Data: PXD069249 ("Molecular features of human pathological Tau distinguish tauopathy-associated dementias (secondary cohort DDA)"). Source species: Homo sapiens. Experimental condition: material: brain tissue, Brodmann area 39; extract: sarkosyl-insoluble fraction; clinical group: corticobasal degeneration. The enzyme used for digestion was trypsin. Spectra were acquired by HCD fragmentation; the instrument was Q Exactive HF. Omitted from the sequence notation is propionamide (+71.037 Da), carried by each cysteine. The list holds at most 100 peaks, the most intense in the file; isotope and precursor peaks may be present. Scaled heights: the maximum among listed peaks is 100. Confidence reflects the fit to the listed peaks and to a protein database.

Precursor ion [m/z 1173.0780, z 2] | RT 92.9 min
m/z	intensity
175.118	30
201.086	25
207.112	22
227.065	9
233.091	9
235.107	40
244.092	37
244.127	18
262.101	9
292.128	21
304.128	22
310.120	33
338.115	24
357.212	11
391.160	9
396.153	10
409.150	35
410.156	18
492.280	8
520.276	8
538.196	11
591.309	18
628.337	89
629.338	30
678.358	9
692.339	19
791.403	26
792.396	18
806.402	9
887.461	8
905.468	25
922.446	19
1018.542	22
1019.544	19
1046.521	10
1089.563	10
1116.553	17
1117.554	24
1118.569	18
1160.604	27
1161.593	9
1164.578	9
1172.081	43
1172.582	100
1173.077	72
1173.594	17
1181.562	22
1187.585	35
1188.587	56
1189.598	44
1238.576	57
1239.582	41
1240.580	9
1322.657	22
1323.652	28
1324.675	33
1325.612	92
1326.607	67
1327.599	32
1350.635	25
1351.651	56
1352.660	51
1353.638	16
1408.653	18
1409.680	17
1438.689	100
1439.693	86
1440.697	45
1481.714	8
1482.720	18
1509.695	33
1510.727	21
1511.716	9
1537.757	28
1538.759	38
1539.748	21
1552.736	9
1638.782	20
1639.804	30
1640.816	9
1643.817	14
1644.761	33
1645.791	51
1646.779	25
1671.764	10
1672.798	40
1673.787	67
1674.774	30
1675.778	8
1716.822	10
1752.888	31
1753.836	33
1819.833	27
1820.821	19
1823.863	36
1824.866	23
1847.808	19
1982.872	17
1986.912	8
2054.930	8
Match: KDLYANTVLSGGSTM[Oxidation]YPGIADR - confident, 99%
Formula: C101H161N27O35S
Calculated mass: 2344.1369 Da
Precursor error: +1.9 ppm
Intensity explained: 14%
Backbone bonds with an ion: 10 of 21
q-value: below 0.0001
Protein's organism: Homo sapiens
Precursor neutral mass: 2344.141 Da
Residues whose order the peaks leave open: K1-D2, N6-T7, S10-M15, P17-D21
Peak labels:
- 628.337: y6
- 1173.077: precursor^2
- 629.338: y6 isotope
- 175.118: y1
- 791.403: y7
- 905.468: b8
- 1018.542: b9
- 1019.544: b9 isotope
- 591.309: b5
- 244.127: b2
- 357.212: b3
- 806.402: b7
- 492.280: a4
- 520.276: b4
- 887.461: b8-18